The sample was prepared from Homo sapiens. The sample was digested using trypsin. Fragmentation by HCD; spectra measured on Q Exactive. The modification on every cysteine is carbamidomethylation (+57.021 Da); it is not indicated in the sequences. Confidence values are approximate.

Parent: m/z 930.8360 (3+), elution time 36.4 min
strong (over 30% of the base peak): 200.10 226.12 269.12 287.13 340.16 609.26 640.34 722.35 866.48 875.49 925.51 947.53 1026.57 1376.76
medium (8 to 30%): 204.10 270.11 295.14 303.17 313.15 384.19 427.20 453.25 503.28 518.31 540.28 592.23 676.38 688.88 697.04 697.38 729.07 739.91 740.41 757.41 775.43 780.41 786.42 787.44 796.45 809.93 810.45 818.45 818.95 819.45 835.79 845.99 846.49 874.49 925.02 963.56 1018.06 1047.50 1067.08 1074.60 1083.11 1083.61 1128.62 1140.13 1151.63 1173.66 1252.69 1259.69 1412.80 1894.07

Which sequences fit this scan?
QASPQNLGTPGLLHPQTSPLLHSLVGQ, 99%

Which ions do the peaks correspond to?
226.12 [int PQ] | 200.10 [b(2)] | 340.16 [int PQN] | 1376.76 [y(13)] | 947.53 [y(18)²⁺] | 1026.57 [y(20)²⁺] | 722.35 [b(7)-NH3] | 640.34 [y(6)] | 287.13 [b(3)] | 609.26 [b(6)-NH3] | 269.12 [b(3)-H2O] | 518.31 [int PGLLH] | 453.25 [int PQNL] | 1018.06 [y(20)-NH3²⁺] | 204.10 [y(2)] | 270.11 [b(3)-NH3] | 1083.61 [y(21)²⁺ isotope] | 963.56 [y(9)] | 384.19 [b(4)] | 1140.13 [y(22)²⁺] | 757.41 [y(14)²⁺] | 1067.08 [b(21)-H2O²⁺] | 427.20 [int SPQN] | 295.14 [int SPQ-H2O] | 313.15 [int SPQ] | 1252.69 [y(24)²⁺] | 303.17 [y(3)] | 1083.11 [y(21)²⁺] | 1074.60 [y(21)-NH3²⁺] | 688.88 [y(13)²⁺] | 503.28 [y(5)] | 1894.07 [y(18)]

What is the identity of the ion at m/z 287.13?
What appears at m/z 287.13 is b(3), namely the first 3 residues (QAS), charge 1+.